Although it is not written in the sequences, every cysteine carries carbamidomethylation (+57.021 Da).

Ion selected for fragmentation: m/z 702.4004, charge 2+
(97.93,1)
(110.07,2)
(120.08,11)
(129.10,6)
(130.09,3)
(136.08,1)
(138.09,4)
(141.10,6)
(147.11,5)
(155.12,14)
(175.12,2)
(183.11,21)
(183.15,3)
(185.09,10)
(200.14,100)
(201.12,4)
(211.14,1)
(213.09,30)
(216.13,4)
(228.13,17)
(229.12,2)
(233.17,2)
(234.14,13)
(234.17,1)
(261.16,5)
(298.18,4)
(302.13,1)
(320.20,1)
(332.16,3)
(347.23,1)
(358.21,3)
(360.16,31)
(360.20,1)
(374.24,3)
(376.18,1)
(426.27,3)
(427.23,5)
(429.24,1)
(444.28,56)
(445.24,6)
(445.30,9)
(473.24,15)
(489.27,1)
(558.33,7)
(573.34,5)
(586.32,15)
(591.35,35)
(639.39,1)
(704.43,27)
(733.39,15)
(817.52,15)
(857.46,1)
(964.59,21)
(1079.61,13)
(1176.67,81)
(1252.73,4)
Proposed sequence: NLPDFLLFPLSK, near certain, 99%
Modified residues: none
Formula: C69H106N14O17
Theoretical neutral mass: 1402.7860 Da
Explained intensity: 90%
Backbone bonds with an ion: 10 of 11
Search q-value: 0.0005
Observed mass: 1402.786 Da
Residues whose order the peaks leave open: N1-L2
Ions assigned: {"200.14": "a(2)", "1176.67": "y(10)", "444.28": "y(4)", "591.35": "y(5)", "360.16": "PDF internal", "213.09": "PD internal", "704.43": "y(6)", "183.11": "LS-H2O internal", "964.59": "y(8)", "228.13": "b(2)", "473.24": "LPDF internal", "733.39": "PDFLLF internal", "817.52": "y(7)", "586.32": "PDFLL internal", "234.14": "y(2)", "1079.61": "y(9)", "120.08": "imm(F)", "185.09": "PD-CO internal", "445.24": "FPLS internal", "129.10": "y(1)-H2O", "573.34": "y(5)-H2O", "261.16": "FL internal", "147.11": "y(1)", "201.12": "LS internal", "216.13": "y(2)-H2O", "298.18": "PLS internal", "426.27": "y(4)-H2O", "183.15": "LP-CO internal", "374.24": "FLL internal", "358.21": "LFP internal", "130.09": "y(1)-NH3", "233.17": "FL-CO internal", "347.23": "y(3)", "211.14": "LP internal", "376.18": "DFL internal", "489.27": "DFLL internal"}

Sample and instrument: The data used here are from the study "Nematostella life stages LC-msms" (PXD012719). The sample is from Nematostella vectensis. The protease used was trypsin. Acquisition was done on Q Exactive. Fragment peaks have been charge-reduced to 1+ wherever their charge could be determined.